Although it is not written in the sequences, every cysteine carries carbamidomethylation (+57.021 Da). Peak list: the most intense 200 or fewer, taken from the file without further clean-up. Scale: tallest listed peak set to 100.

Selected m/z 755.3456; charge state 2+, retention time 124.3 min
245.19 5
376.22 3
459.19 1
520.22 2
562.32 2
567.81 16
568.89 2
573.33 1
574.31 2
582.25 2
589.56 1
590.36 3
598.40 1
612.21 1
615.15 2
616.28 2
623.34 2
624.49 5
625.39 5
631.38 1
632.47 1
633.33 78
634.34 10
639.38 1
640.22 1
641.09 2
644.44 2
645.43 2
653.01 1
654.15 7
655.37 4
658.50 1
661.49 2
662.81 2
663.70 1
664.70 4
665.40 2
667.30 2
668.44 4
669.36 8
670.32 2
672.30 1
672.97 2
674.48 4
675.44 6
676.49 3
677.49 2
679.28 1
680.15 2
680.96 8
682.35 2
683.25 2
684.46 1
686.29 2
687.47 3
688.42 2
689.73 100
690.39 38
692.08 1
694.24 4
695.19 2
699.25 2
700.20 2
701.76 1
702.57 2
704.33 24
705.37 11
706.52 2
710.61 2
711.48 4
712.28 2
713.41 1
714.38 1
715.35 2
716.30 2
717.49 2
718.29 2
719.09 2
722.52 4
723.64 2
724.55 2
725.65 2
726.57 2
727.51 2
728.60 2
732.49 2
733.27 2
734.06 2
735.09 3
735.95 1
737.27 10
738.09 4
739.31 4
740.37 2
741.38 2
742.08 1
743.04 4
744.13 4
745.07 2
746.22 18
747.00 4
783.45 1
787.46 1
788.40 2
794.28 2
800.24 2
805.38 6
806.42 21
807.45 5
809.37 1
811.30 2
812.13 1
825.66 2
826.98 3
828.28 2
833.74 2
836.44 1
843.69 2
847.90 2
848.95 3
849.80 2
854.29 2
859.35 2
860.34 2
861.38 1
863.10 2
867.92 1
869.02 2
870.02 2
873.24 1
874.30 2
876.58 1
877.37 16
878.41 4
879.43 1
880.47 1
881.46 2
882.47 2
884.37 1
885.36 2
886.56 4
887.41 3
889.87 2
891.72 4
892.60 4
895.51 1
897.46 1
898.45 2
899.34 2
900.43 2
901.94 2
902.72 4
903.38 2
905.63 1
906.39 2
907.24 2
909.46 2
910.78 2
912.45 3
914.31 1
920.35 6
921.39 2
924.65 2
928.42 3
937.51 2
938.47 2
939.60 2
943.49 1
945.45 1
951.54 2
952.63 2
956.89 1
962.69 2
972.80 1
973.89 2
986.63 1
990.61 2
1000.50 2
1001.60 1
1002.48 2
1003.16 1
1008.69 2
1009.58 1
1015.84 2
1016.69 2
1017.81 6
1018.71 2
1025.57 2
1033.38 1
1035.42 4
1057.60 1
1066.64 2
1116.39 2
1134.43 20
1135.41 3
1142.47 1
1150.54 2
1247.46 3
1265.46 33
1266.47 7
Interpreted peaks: [(245.19, "y2"), (376.22, "y3"), (590.36, "y5"), (633.33, "b5"), (634.34, "b5 13C"), (704.33, "b6"), (705.37, "y6"), (706.52, "y6 13C"), (746.22, "prec-H2O^2"), (805.38, "b7"), (806.42, "y7"), (807.45, "y7 13C"), (877.37, "y8"), (878.41, "y8 13C"), (903.38, "b8-NH3"), (920.35, "b8"), (921.39, "b8 13C"), (1035.42, "b9"), (1116.39, "b10-H2O"), (1134.43, "b10"), (1135.41, "b10 13C"), (1247.46, "b11-H2O"), (1265.46, "b11"), (1266.47, "b11 13C")]
Proposed sequence: M[Oxidation]QEDLATDDVMLL (confident, 99%)
Chemical formula: C62H104N14O25S2
Monoisotopic mass: 1508.6738 Da
Precursor error: +1.9 ppm

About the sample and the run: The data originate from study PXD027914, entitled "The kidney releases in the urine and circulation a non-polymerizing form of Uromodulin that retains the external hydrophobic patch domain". Sampled organism(s): Homo sapiens. The sample: method: Orbitrap Fusion Lumos, chymotrypsin digest, CID. enzyme=chymotrypsin. Method used for fragmentation: CID. MS2 resolution: low (0.5 m/z tolerance).